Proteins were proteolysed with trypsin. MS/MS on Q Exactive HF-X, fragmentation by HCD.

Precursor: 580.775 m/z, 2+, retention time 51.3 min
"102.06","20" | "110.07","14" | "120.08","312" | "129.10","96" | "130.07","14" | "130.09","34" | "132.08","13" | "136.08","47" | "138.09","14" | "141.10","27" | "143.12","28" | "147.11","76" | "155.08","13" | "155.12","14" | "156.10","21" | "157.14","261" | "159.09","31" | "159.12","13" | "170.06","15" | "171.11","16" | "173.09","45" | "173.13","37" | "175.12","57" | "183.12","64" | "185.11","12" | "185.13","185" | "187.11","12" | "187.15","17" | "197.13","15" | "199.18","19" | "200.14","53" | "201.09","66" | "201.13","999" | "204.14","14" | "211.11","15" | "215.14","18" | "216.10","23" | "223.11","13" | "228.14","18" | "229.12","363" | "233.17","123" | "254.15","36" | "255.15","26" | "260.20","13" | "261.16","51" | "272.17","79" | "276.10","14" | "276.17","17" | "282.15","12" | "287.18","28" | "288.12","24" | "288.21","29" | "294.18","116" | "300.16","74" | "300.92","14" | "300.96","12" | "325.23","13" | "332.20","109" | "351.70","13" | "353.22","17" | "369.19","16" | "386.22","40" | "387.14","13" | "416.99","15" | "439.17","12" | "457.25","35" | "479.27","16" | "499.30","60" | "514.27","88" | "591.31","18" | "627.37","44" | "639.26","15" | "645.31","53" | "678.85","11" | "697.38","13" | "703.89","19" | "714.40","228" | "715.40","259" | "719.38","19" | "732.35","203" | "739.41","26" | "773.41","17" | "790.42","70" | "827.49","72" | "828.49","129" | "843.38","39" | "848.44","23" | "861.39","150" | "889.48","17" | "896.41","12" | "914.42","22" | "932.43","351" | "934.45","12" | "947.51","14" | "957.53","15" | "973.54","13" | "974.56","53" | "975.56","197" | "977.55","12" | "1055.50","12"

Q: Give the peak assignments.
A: 147.11 (y1), 294.18 (y2), 457.25 (y3), 514.27 (y4), 645.31 (y5), 732.35 (y6), 861.39 (y7), 932.43 (y8), 229.12 (b2), 300.16 (b3), 129.10 (y1-H2O), 130.09 (y1-NH3), 276.17 (y2-H2O), 843.38 (y7-H2O), 914.42 (y8-H2O), 211.11 (b2-H2O), 282.15 (b3-H2O), 201.13 (a2), 157.14 (int(LA-CO)), 173.09 (int(AE-CO)), 185.13 (int(LA)), 201.09 (int(AE)), 276.10 (int(SMG)), 288.12 (int(AES)), 439.17 (int(SMGY)), 102.06 (imm(E)), 120.08 (imm(F)), 136.08 (imm(Y))

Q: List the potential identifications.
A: DLAESMGYFK
Match confidence: 0.99

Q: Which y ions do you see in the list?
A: y1, y2, y3, y4, y5, y6, y7 and y8.

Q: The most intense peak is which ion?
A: The peak at m/z 201.13 comes from a2, that is, the first 2 residues (DL), charge 1+, minus CO.

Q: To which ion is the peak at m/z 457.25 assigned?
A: For m/z 457.25, the assignment is y3: the last 3 residues (YFK), charge 1+.